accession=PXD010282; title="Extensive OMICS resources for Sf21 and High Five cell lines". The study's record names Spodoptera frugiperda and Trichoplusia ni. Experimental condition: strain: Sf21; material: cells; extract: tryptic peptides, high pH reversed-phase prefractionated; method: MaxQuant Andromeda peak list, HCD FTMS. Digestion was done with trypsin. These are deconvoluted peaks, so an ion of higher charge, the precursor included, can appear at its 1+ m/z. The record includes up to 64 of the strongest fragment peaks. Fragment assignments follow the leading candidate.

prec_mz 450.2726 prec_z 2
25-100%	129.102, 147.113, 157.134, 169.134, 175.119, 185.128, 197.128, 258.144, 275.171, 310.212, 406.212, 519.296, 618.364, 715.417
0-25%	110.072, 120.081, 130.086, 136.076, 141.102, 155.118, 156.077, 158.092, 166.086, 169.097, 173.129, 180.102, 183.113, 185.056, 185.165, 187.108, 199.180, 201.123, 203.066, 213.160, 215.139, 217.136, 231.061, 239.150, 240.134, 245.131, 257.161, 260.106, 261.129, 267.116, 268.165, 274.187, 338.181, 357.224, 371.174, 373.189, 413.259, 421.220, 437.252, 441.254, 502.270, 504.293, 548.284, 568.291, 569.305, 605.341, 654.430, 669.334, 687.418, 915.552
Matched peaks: 147.113 -> y1, 275.171 -> y2, 406.212 -> y3, 519.296 -> y4, 618.364 -> y5, 715.417 -> y6, 185.128 -> b2, 129.102 -> y1-H2O, 130.086 -> y1-NH3, 257.161 -> y2-H2O, 258.144 -> y2-NH3, 502.270 -> y4-NH3, 157.134 -> a2, 268.165 -> internal APV, 310.212 -> internal PVL, 373.189 -> internal LMQ, 441.254 -> internal PVLM
Peptide: LAPVLMQK (confidence 99%)
Modified residues: none
Theoretical neutral mass: 898.5310 Da
Mass error: -0.4 ppm
Explained intensity: 51%
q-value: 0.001
Peptide ends: one end was not made by the enzyme